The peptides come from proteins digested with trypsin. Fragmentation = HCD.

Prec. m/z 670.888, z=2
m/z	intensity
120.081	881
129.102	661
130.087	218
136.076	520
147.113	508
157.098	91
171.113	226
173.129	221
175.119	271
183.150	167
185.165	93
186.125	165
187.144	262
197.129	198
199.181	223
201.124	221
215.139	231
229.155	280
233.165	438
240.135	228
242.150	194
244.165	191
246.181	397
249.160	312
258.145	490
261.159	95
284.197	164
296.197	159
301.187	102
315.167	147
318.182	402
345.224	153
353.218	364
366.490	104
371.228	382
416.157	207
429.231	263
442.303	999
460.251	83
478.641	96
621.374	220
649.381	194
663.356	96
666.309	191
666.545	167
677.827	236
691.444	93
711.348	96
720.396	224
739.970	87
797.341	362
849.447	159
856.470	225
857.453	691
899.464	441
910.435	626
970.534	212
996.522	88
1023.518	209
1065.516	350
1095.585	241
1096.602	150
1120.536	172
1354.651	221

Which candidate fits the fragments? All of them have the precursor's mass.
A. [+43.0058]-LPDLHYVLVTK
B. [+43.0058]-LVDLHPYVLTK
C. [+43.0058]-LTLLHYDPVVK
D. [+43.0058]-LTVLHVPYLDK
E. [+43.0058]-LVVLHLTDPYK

Answer: C
Ion matches (b and y): 2 for A, 2 for B, 14 for C, 3 for D and 2 for E.

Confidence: 0.99
Explained peaks:
m/z 129.102: a1
m/z 130.087: y1-NH3
m/z 136.076: imm. Y
m/z 147.113: y1
m/z 157.098: b1
m/z 187.144: int(TL-CO)
m/z 197.129: int(PV)
m/z 215.139: int(TL)
m/z 229.155: y2-NH3
m/z 240.135: b2-H2O
m/z 246.181: y2
m/z 258.145: b2
m/z 296.197: int(PVV)
m/z 353.218: b3-H2O
m/z 371.228: b3
m/z 416.157: int(HYD)
m/z 429.231: y7(2+)
m/z 442.303: y4
m/z 621.374: b5
m/z 720.396: y6
m/z 857.453: y7
m/z 899.464: b7
m/z 970.534: y8
m/z 996.522: b8
m/z 1095.585: b9